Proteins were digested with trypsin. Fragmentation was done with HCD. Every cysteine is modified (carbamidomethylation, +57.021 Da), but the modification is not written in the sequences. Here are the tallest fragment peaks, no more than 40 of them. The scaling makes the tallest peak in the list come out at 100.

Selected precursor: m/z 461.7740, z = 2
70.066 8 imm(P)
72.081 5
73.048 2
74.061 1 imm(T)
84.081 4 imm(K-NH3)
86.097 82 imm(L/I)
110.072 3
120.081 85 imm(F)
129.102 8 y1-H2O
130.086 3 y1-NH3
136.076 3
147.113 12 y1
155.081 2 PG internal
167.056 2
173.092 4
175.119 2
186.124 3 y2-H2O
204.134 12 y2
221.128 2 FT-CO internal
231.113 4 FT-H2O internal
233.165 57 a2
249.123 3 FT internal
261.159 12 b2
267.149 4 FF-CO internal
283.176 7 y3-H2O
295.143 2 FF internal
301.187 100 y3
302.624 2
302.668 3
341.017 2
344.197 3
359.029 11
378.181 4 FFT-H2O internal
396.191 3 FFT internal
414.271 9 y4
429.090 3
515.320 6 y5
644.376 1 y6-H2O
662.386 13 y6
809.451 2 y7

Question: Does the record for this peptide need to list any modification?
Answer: None to report.

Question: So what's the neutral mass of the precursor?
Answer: Mass (neutral) 921.533 Da, computed as (m/z − 1.00728) × 2.

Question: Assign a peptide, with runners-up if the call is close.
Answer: LFFTLPGK (99%)

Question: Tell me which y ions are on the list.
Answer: y1, y2, y3, y4, y5, y6 and y7.